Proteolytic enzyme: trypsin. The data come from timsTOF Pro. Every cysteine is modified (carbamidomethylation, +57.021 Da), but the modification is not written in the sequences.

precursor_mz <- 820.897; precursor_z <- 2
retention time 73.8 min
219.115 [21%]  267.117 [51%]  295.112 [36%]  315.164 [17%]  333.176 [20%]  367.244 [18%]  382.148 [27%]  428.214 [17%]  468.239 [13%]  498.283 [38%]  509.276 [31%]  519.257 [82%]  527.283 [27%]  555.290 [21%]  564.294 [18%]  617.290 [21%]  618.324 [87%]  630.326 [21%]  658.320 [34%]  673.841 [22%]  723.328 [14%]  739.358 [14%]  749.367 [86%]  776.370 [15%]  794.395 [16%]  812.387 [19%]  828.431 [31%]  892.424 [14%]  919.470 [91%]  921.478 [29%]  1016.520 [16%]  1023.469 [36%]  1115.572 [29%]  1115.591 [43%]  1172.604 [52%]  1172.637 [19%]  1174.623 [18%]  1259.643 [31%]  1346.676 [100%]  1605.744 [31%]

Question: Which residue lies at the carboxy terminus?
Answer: Residue: lysine (K).

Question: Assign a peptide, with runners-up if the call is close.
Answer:
1) YMSSGPVVAMVWEGK - 99%

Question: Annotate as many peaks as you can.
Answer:
a2: 267.117
b2: 295.112
y3-H2O: 315.164
y3: 333.176
y4: 519.257
y5: 618.324
y12²⁺: 630.326
y13²⁺: 673.841
y14²⁺: 739.358
y6: 749.367
prec-NH3²⁺: 812.387
b9: 892.424
y8: 919.470
b10: 1023.469
y10: 1115.591
y11: 1172.604
y12: 1259.643
y13: 1346.676

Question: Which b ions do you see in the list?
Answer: b2, b9 and b10.

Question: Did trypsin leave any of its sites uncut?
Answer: Zero.

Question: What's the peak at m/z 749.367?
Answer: The ion y6 gives the peak at m/z 749.367; it corresponds to the last 6 residues (MVWEGK), charge 1+.